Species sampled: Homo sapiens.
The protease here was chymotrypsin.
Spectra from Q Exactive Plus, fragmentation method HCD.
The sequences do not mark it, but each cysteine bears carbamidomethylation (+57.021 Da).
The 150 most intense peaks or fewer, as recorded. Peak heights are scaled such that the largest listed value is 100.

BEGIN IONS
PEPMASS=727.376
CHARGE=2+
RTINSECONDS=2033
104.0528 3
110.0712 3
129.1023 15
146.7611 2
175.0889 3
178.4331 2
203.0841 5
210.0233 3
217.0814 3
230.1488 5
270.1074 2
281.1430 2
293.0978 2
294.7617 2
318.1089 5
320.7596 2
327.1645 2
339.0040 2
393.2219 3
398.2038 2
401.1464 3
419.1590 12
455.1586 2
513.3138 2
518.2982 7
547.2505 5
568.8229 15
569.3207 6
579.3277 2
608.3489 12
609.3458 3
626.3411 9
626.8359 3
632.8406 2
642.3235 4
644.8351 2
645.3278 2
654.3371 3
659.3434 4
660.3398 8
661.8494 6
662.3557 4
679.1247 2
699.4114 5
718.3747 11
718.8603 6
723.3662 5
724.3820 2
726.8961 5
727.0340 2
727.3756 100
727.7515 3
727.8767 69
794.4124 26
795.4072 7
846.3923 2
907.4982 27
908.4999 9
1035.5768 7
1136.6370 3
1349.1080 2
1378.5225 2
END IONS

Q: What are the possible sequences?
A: MADTKIADSKRAF
Estimated confidence: firm, 99%

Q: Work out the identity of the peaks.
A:
727.38  parent++
727.88  parent++ 13C
907.50  y8+
794.41  y7+
568.82  y10++
419.16  b4+
608.35  y5+
718.37  parent-H2O++
908.50  y8+ 13C
626.34  y11++
660.34  b6+
518.30  y9++
1035.58  y9+
718.86  parent-NH3++
661.85  y12++
569.32  y10++ 13C
547.25  b5+
723.37  y6+
318.11  b3+
203.08  b2+
230.15  internal TK
642.32  b6-H2O+
662.36  y12++ 13C
175.09  a2+
401.15  b4-H2O+
104.05  imm M
393.22  y3+
1136.64  y10+
217.08  internal DT
644.84  b12++
846.39  b8+

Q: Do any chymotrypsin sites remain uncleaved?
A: No, none.

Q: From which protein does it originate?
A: Flotillin-2 (FLOT2, Q14254), residues 207 to 219.